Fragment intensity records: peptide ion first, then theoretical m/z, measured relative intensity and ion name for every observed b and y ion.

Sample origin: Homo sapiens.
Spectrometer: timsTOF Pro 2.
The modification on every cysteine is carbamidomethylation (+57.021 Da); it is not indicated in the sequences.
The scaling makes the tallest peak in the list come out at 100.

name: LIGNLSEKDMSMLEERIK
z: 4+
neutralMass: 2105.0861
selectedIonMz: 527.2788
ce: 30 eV
mz_array: [674.3832,980.4976,568.7938,394.2372,940.4662,690.3547,1005.5397,798.3920,854.9340,545.3406,787.4672,1136.5802,660.3203,923.9555,918.5077]
intensity_array: [100,63,59,58,57,53,51,45,43,38,38,36,30,30,27]
ann: ["y(5)","b(17)^2+","y(9)^2+","y(6)^2+","y(16)^2+","y(11)^2+","y(8)","y(13)^2+","y(14)^2+","y(4)","y(6)","y(9)","b(12)^2+","b(16)^2+","y(7)"]

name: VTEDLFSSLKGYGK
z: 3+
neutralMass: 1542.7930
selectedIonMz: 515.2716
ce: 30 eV
mz_array: [672.3457,699.3510,550.3110,607.8244,493.7689,424.2191,986.5306,722.8696,552.3140,752.4301,1214.6416,1099.6146,839.4622]
intensity_array: [100,85,75,72,64,59,58,56,53,46,36,30,15]
ann: ["y(12)^2+","b(13)^2+","y(10)^2+","y(11)^2+","y(9)^2+","y(4)","y(9)","y(13)^2+","y(5)","y(7)","y(11)","y(10)","y(8)"]

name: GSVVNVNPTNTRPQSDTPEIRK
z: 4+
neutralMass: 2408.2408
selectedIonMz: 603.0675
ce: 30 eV
mz_array: [642.3933,870.4554,977.0110,663.8599,343.1976,714.3837,244.1292,821.9290,932.9610,545.3406,771.4052,927.4769,982.4952,997.4823,670.3519,457.2405,945.5000,372.2242,743.4410,416.2980]
intensity_array: [100,92,86,79,67,63,61,60,59,44,42,42,36,33,32,32,31,24,22,21]
ann: ["y(5)","y(15)^2+","y(17)^2+","y(11)^2+","b(4)","y(12)^2+","b(3)","y(14)^2+","b(18)^2+","y(4)","y(13)^2+","y(16)^2+","b(10)","b(19)^2+","b(7)","b(5)","y(8)","y(6)^2+","y(6)","y(3)"]

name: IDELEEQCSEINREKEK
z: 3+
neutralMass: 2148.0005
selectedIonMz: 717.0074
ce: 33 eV
mz_array: [960.9520,839.8887,896.4307,404.2504,1018.4655,358.1609,402.2221,729.3301,471.2449,803.4370,1017.4194,710.8461,775.3674,600.2875]
intensity_array: [100,61,59,48,46,44,40,37,26,20,20,20,14,12]
ann: ["y(15)^2+","y(13)^2+","y(14)^2+","y(3)","y(16)^2+","b(3)","y(6)^2+","b(6)","b(4)","y(6)","b(8)","y(11)^2+","y(12)^2+","b(5)"]

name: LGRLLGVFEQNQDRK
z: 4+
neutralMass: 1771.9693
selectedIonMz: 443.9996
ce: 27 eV
mz_array: [532.7596,660.3423,610.8046,610.4035,394.7041,459.2254,1113.6415,856.5403,546.2994,327.2139,418.2408,303.2139,440.2980,917.4435,709.4719,788.4009]
intensity_array: [100,73,68,60,56,44,41,40,37,35,33,32,27,22,18,16]
ann: ["y(8)^2+","y(5)","y(10)^2+","b(6)","y(6)^2+","y(7)^2+","b(10)","b(8)","y(4)","b(3)","y(3)","y(2)","b(4)","y(7)","b(7)","y(6)"]

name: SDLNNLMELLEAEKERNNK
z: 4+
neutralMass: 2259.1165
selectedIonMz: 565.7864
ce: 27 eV
mz_array: [544.2361,494.7621,657.3203,802.4091,459.2436,672.3675,858.9511,736.8888,559.2834,660.3423,788.3607,615.8255,972.9940,330.6748,1117.5596,430.1932,917.4799,375.1987,1230.6437,915.9725,988.5170,788.4373,1030.4874,917.4033]
intensity_array: [100,84,83,78,68,67,63,59,55,54,48,43,42,41,41,40,36,36,29,27,26,21,21,20]
ann: ["b(5)","y(8)^2+","b(6)","y(13)^2+","y(7)^2+","y(11)^2+","y(14)^2+","y(12)^2+","y(9)^2+","y(5)","b(7)","y(10)^2+","y(16)^2+","y(5)^2+","y(9)","b(4)","y(7)","y(3)","y(10)","y(15)^2+","y(8)","y(6)","b(9)","b(8)"]

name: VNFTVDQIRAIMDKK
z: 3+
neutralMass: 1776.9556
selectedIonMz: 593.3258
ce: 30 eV
mz_array: [782.9294,839.9509,658.8714,709.3952,609.3372,275.2078,551.8237,1144.6110,521.2752,537.2905,431.2524,390.2347,487.7944,214.1186,561.3031,361.1870,462.2347,861.4975,1073.5739,1217.6671,1503.7625,1678.8945]
intensity_array: [100,88,79,76,47,34,23,23,19,18,18,16,15,13,13,11,11,10,10,8,2,2]
ann: ["y(13)^2+","y(14)^2+","y(11)^2+","y(12)^2+","y(10)^2+","y(2)","y(9)^2+","b(10)","y(4)","b(9)^2+","y(7)^2+","y(3)","y(8)^2+","b(2)","b(5)","b(3)","b(4)","y(7)","b(9)","y(10)","b(13)","y(14)"]